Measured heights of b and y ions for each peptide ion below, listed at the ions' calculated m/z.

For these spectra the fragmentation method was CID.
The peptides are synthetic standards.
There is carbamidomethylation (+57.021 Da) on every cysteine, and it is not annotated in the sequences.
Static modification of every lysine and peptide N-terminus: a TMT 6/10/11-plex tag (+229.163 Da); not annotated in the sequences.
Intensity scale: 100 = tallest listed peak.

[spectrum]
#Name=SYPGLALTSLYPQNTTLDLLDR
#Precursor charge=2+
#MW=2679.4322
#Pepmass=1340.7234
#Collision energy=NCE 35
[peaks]
m/z 403.230 | relInt 1 | ion y3
m/z 480.266 | relInt 16 | ion b2
m/z 516.314 | relInt 23 | ion y4
m/z 631.341 | relInt 5 | ion y5
m/z 634.340 | relInt 9 | ion b4
m/z 744.425 | relInt 2 | ion y6
m/z 747.424 | relInt 21 | ion b5
m/z 818.461 | relInt 26 | ion b6
m/z 845.473 | relInt 4 | ion y7
m/z 931.545 | relInt 22 | ion b7
m/z 946.520 | relInt 3 | ion y8
m/z 1032.593 | relInt 15 | ion b8
m/z 1060.563 | relInt 5 | ion y9
m/z 1101.094 | relInt 17 | ion y20^2
m/z 1119.625 | relInt 12 | ion b9
m/z 1182.626 | relInt 1 | ion y21^2
m/z 1188.622 | relInt 3 | ion y10
m/z 1232.709 | relInt 23 | ion b10
m/z 1285.675 | relInt 100 | ion y11
m/z 1395.772 | relInt 49 | ion b11
m/z 1448.738 | relInt 36 | ion y12
m/z 1561.822 | relInt 11 | ion y13
m/z 1620.883 | relInt 2 | ion b13
m/z 1648.854 | relInt 17 | ion y14
m/z 1734.926 | relInt 2 | ion b14
m/z 1749.902 | relInt 20 | ion y15
m/z 1835.974 | relInt 1 | ion b15
m/z 1862.986 | relInt 11 | ion y16
m/z 1934.023 | relInt 13 | ion y17
m/z 1937.022 | relInt 1 | ion b16

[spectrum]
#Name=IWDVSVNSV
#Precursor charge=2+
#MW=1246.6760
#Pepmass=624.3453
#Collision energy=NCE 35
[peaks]
m/z 205.118 | relInt 11 | ion y2
m/z 319.161 | relInt 37 | ion y3
m/z 343.254 | relInt 11 | ion b1
m/z 418.230 | relInt 7 | ion y4
m/z 505.262 | relInt 52 | ion y5
m/z 529.334 | relInt 7 | ion b2
m/z 604.330 | relInt 7 | ion y6
m/z 644.361 | relInt 7 | ion b3
m/z 719.357 | relInt 4 | ion y7
m/z 743.429 | relInt 89 | ion b4
m/z 830.461 | relInt 30 | ion b5
m/z 905.436 | relInt 15 | ion y8
m/z 929.529 | relInt 100 | ion b6
m/z 1043.572 | relInt 30 | ion b7

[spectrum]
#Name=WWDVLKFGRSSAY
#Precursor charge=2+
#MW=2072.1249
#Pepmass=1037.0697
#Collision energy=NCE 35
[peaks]
m/z 416.250 | relInt 12 | ion b1
m/z 427.182 | relInt 1 | ion y4
m/z 572.819 | relInt 4 | ion y8^2
m/z 583.283 | relInt 2 | ion y5
m/z 602.329 | relInt 5 | ion b2
m/z 629.361 | relInt 1 | ion y9^2
m/z 640.305 | relInt 9 | ion y6
m/z 643.887 | relInt 2 | ion b6^2
m/z 678.896 | relInt 32 | ion y10^2
m/z 717.356 | relInt 100 | ion b3
m/z 736.409 | relInt 3 | ion y11^2
m/z 745.932 | relInt 3 | ion b8^2
m/z 787.373 | relInt 21 | ion y7
m/z 816.424 | relInt 16 | ion b4
m/z 823.982 | relInt 21 | ion b9^2
m/z 829.449 | relInt 7 | ion y12^2
m/z 867.498 | relInt 10 | ion b10^2
m/z 911.014 | relInt 21 | ion b11^2
m/z 929.508 | relInt 16 | ion b5
m/z 946.533 | relInt 57 | ion b12^2
m/z 1144.631 | relInt 19 | ion y8
m/z 1257.715 | relInt 17 | ion y9
m/z 1286.766 | relInt 15 | ion b6
m/z 1356.784 | relInt 82 | ion y10
m/z 1433.835 | relInt 6 | ion b7
m/z 1471.811 | relInt 14 | ion y11
m/z 1657.890 | relInt 19 | ion y12

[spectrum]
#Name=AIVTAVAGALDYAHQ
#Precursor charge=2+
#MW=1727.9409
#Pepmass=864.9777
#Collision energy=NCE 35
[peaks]
m/z 284.135 | relInt 10 | ion y2
m/z 301.207 | relInt 7 | ion b1
m/z 355.172 | relInt 5 | ion y3
m/z 414.291 | relInt 15 | ion b2
m/z 473.225 | relInt 2 | ion y9^2
m/z 513.360 | relInt 17 | ion b3
m/z 518.236 | relInt 11 | ion y4
m/z 614.407 | relInt 15 | ion b4
m/z 633.263 | relInt 7 | ion y5
m/z 685.445 | relInt 37 | ion b5
m/z 714.878 | relInt 3 | ion y14^2
m/z 746.347 | relInt 8 | ion y6
m/z 784.513 | relInt 70 | ion b6
m/z 791.943 | relInt 100 | ion b14^2
m/z 817.384 | relInt 4 | ion y7
m/z 855.550 | relInt 29 | ion b7
m/z 874.405 | relInt 8 | ion y8
m/z 912.572 | relInt 21 | ion b8
m/z 945.442 | relInt 16 | ion y9
m/z 983.609 | relInt 40 | ion b9
m/z 1044.511 | relInt 8 | ion y10
m/z 1096.693 | relInt 24 | ion b10
m/z 1115.548 | relInt 6 | ion y11
m/z 1211.720 | relInt 64 | ion b11
m/z 1216.596 | relInt 12 | ion y12
m/z 1315.664 | relInt 9 | ion y13
m/z 1374.783 | relInt 30 | ion b12
m/z 1428.748 | relInt 5 | ion y14
m/z 1445.820 | relInt 81 | ion b13

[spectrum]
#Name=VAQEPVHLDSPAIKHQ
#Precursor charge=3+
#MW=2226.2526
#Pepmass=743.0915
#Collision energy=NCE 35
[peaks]
m/z 329.239 | relInt 14 | ion b1
m/z 461.787 | relInt 14 | ion y6^2
m/z 495.782 | relInt 93 | ion b7^2
m/z 505.303 | relInt 43 | ion y7^2
m/z 528.334 | relInt 14 | ion b3
m/z 552.324 | relInt 29 | ion b8^2
m/z 562.817 | relInt 14 | ion y8^2
m/z 609.838 | relInt 100 | ion b9^2
m/z 619.359 | relInt 14 | ion y9^2
m/z 641.393 | relInt 29 | ion y3
m/z 653.354 | relInt 57 | ion b10^2
m/z 657.377 | relInt 50 | ion b4
m/z 687.888 | relInt 29 | ion y10^2
m/z 701.880 | relInt 7 | ion b11^2
m/z 754.430 | relInt 14 | ion b5
m/z 785.949 | relInt 21 | ion y12^2
m/z 793.941 | relInt 7 | ion b13^2
m/z 825.514 | relInt 21 | ion y5
m/z 853.498 | relInt 86 | ion b6
m/z 922.567 | relInt 71 | ion y6
m/z 950.018 | relInt 14 | ion y15^2
m/z 972.570 | relInt 43 | ion b14^2
m/z 990.557 | relInt 14 | ion b7
m/z 1009.599 | relInt 50 | ion y7
m/z 1041.099 | relInt 7 | ion b15^2
m/z 1124.626 | relInt 36 | ion y8
m/z 1218.668 | relInt 29 | ion b9
m/z 1237.710 | relInt 14 | ion y9